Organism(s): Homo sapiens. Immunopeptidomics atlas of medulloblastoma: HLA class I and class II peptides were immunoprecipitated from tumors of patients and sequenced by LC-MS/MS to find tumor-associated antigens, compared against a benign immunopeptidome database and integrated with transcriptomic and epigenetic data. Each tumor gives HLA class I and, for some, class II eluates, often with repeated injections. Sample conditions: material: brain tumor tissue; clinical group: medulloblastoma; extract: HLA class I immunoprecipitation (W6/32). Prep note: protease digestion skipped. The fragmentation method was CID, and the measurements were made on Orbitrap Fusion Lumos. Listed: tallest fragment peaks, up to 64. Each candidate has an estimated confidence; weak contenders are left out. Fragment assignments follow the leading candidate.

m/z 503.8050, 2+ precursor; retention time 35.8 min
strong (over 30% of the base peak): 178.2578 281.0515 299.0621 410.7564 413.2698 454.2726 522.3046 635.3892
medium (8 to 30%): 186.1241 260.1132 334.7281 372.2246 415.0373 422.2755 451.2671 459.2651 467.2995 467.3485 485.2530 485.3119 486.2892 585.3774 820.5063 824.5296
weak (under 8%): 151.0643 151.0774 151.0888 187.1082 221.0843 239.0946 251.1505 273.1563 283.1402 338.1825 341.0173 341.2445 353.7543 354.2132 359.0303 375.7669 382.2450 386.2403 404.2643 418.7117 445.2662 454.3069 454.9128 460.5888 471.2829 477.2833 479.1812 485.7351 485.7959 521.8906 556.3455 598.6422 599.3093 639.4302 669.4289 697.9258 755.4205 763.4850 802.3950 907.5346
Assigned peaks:
186.1241,internal GK
187.1082,b2
273.1563,internal SGK
338.1825,y2
354.2132,b4-H2O
372.2246,b4
382.2450,y6++
386.2403,internal SGKL
404.2643,b8-H2O++
410.7564,y7++
413.2698,b8++
445.2662,y8-H2O++
451.2671,y3
454.2726,y8++
467.2995,b5-H2O
485.3119,b5
522.3046,y4
556.3455,b6
635.3892,y5
669.4289,b7
763.4850,y6
820.5063,y7
907.5346,y8
Rank 1: VSGKLALRY [99%]
Modified residues: none; Chemical formula: C46H79N13O12; Share of listed intensity explained: 50%; Bond coverage: 8 of 8; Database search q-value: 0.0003; Protein match: 26S proteasome non-ATPase regulatory subunit 11 (PSMD11, O00231); Position in protein: 271-279; Taxon: Homo sapiens